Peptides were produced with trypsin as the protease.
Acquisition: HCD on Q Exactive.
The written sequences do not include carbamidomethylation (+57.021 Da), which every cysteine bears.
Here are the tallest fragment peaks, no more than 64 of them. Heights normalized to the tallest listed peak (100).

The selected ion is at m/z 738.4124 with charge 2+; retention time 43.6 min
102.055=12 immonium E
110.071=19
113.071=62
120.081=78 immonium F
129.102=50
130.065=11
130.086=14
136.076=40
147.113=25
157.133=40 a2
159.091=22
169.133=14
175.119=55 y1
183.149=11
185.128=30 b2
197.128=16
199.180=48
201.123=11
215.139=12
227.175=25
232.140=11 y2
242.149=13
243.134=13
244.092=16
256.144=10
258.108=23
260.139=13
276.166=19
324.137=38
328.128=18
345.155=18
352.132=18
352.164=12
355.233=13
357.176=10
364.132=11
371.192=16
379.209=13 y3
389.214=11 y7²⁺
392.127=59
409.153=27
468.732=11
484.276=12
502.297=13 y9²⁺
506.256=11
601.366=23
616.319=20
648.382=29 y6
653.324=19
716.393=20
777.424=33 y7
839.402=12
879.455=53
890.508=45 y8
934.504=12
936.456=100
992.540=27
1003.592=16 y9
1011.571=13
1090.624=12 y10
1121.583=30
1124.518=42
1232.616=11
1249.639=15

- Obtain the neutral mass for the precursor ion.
  Neutral mass = 2 × (m/z − 1.00728) = 1474.810 Da.

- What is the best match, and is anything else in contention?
  LASNSLLEGLVFGR
ID confidence: confident, 99%
Further peaks fit a co-eluting peptide: ILQEIYDVIVDR [z=2] - b2 at 227.18 | b3 at 355.23 | b4 at 484.28 | y5 at 601.37 | y6 at 716.39 | y7 at 879.46 | y8 at 992.54 | y9 at 1121.58 | y10 at 1249.64